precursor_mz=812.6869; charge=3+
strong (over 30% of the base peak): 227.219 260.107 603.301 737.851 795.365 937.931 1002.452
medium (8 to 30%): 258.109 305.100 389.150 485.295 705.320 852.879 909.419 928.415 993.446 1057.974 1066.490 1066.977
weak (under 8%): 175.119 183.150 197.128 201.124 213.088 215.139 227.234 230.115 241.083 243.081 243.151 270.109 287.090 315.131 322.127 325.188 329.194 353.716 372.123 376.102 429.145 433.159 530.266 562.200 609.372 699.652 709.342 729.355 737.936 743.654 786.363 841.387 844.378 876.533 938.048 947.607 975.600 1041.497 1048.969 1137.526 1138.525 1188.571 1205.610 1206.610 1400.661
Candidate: (+42.01)-MMQEGLDDGPDFLSEEDRGPR
Reliability: high, 99%
Not ruled out: none
Modifications: acetylation on the N-terminus; Monoisotopic mass: 2435.0369 Da; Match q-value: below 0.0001; Source protein: Sorting nexin (snx6, F8W5C6); Organism: Danio rerio; Stretches of unproven order: M1-M2, P10-D11, F12-D17, G19-P20
Explained peaks:
737.851	y13^2
937.931	y17^2
795.365	y14^2
260.107	int. MQ
603.301	y10^2
1002.452	y18^2
852.879	y15^2
485.295	y4
1057.974	y19-NH3^2
993.446	y18-H2O^2
258.109	int. QE
389.150	int. MQE
909.419	y16^2
305.100	b2
1066.490	y19^2
928.415	y8-NH3
709.342	y12^2
562.200	b4
329.194	y3
1041.497	y9-NH3
243.151	y4^2
433.159	b3
230.115	int. QE-CO
175.119	y1
315.131	int. QEG
786.363	y14-H2O^2
213.088	int. PD
287.090	b2-H2O
201.124	int. LS
1188.571	y10-NH3
841.387	y7-NH3
270.109	int. DGP

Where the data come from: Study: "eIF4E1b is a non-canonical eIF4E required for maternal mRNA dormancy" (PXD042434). Organism(s): Danio rerio. The protease here was trypsin. MS/MS fragmentation: HCD.